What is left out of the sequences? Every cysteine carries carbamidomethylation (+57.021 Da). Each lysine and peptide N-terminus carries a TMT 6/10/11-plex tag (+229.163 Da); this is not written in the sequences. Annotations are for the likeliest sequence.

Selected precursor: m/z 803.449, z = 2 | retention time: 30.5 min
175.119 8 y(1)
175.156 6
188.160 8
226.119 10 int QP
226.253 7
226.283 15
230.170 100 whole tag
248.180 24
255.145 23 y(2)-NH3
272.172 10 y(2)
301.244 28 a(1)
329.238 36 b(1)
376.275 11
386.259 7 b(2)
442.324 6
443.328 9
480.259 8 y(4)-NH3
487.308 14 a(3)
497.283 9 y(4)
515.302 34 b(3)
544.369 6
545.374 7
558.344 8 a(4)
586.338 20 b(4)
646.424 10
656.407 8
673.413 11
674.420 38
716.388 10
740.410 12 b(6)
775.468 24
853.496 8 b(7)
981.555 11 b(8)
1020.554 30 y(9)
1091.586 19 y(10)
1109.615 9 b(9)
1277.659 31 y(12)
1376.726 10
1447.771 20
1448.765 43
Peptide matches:
- VGEAPGLQQPQPR (0.99)
Intensity explained: 61% | Bonds covered: 10 of 12 | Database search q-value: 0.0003 | Protein match: Tyrosine-protein kinase ABL2 (ABL2, P42684) | Position in protein: 8-20 | Precursor neutral mass: 1604.883 Da | Residues whose order the peaks leave open: P5-G6, P10-Q11

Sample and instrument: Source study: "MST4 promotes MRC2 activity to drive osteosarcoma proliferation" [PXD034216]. The sample comes from Homo sapiens. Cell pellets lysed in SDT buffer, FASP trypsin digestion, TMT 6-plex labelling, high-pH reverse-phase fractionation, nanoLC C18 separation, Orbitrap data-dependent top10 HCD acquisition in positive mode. Sample details: strain: SaOS-2; material: osteosarcoma cells; tmt mix: MST4 overexpression and empty vector control, three replicates each. The protease here was trypsin. Recorded with HCD fragmentation (instrument: Orbitrap Fusion).